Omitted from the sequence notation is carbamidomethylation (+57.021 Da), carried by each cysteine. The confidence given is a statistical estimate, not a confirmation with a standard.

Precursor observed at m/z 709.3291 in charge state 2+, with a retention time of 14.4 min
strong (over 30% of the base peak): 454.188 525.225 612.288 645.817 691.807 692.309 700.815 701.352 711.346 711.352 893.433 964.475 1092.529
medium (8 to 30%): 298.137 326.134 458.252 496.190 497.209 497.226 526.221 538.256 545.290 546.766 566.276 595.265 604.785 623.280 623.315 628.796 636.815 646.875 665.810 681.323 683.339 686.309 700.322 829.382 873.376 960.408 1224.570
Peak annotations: 458.252 (y3 +PWR), 545.290 (y4 +S), 893.433 (y7 +PNH), 964.475 (y8 +A), 1092.529 (y9 +Q), 546.766 (y9++), 612.288 (y10++ +M), 326.134 (b3 +GHM), 454.188 (b4 +Q), 525.225 (b5 +A), 873.376 (b8 +PNH), 960.408 (b9 +S), 538.256 (y9-NH3++), 298.137 (a3), 497.226 (a5), 700.322 (precursor-H2O++), 700.815 (precursor-NH3++)
Call: GHMQAPNHSPWR (confidence 0.99)
Explained intensity: 56%
Backbone bonds with an ion: 6 of 11
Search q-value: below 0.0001
Precursor neutral mass: 1416.644 Da
Order taken from the database: G1-H2, P6-H8, P10-R12

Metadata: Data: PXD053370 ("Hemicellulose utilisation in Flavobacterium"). Biological source: Flavobacterium sp. F52. Recorded for this sample: strain: DSM2064 (UW101); material: whole cells; medium: minimal A medium with glucose. Digestion was done with trypsin. Spectra from Orbitrap Fusion.